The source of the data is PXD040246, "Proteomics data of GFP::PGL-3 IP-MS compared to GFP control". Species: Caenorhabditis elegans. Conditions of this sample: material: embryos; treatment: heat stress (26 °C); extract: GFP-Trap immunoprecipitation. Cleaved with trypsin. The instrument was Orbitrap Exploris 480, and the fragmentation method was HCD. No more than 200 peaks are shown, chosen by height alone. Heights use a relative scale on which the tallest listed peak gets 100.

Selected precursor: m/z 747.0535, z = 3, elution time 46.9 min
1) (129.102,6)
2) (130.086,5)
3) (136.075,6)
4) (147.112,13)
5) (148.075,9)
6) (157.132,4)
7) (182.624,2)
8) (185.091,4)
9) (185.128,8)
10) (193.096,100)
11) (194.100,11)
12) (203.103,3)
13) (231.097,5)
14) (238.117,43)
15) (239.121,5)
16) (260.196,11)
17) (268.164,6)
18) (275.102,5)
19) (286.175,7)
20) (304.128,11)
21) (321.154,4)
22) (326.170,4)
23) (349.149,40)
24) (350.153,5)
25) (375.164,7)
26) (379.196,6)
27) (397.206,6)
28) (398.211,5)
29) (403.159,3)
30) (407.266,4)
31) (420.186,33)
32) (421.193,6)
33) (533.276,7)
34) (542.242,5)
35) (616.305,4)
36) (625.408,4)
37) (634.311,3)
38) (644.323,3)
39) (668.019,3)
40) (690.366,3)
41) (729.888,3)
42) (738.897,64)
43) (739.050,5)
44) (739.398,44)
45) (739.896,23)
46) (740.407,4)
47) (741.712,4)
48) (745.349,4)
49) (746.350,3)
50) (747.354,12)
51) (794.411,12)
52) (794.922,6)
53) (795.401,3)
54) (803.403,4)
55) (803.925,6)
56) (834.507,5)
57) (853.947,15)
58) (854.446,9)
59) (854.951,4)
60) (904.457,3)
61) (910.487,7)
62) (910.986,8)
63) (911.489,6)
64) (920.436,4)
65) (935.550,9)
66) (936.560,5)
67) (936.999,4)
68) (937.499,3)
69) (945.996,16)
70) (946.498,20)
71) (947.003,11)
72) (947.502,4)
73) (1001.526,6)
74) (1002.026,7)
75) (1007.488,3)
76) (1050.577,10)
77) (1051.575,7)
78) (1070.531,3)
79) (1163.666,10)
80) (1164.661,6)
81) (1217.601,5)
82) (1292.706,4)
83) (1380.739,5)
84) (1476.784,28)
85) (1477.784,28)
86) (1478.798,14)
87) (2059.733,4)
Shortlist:
1. (+57.02)-YQALTEPSELDTGKELFIK | 0.65
Precursor neutral mass: 2238.139 Da
Peaks accounted for:
y1-H2O	129.102
y1-NH3	130.086
imm Y	136.075
y1	147.112
int AL-CO	157.132
int PS	185.091
int AL	185.128
a1	193.096
a1 13C	194.100
int TE-CO	203.103
int TE	231.097
y2	260.196
int ALT-H2O	268.164
int ALT	286.175
a2	321.154
b2	349.149
b2 13C	350.153
b3-NH3	403.159
y3	407.266
b3	420.186
b3 13C	421.193
b4	533.276
int PSELD	542.242
b5-H2O	616.305
b5	634.311
y12++	690.366
y13-H2O++	729.888
y13++	738.897
y13++ 13C	739.398
y13++ 13C2	739.896
b6-H2O	745.349
b6-H2O 13C	746.350
y14-H2O++	794.411
y7	834.507
y15++	853.947
y15++ 13C	854.446
y15++ 13C2	854.951
y16++	910.487
y16++ 13C	910.986
y16++ 13C2	911.489
y8	935.550
y8 13C	936.560
y17-H2O++	936.999
y17-H2O++ 13C	937.499
y17++	945.996
y17++ 13C	946.498
y17++ 13C2	947.003
y17++ 13C3	947.502
y18-NH3++	1001.526
y18-NH3++ 13C	1002.026
y9	1050.577
y9 13C	1051.575
y10	1163.666
y10 13C	1164.661
y11	1292.706
y13	1476.784
y13 13C	1477.784
y13 13C2	1478.798